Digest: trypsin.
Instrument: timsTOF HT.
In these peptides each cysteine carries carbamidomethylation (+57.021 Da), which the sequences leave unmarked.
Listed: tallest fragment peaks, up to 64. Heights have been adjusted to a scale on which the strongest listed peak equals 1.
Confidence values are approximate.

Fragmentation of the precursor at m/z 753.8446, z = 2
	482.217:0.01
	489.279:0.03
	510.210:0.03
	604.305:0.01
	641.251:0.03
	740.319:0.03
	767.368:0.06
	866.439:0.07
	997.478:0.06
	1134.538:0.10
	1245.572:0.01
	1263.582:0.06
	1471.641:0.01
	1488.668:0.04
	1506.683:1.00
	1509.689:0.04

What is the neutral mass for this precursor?
It is 1505.675 Da, since (m/z − 1.00728) × 2 gives that value.

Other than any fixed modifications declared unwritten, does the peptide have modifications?
No reportable modification.

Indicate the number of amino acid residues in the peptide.
It contains 12 residues.

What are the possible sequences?
GWEHMVYDKADR (confidence 99%)

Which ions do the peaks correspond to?
a4 (482.217), y4 (489.279), b4 (510.210), y5 (604.305), b5 (641.251), b6 (740.319), y6 (767.368), y7 (866.439), y8 (997.478), y9 (1134.538), y10-H2O (1245.572), y10 (1263.582), precursor (1506.683)

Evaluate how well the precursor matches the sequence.
Computed m/z 753.8434, giving +1.7 ppm error.

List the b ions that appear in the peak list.
b4, b5 and b6.

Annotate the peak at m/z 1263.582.
At m/z 1263.582 the ion is y10, which denotes the last 10 residues (EHMVYDKADR), charge 1+.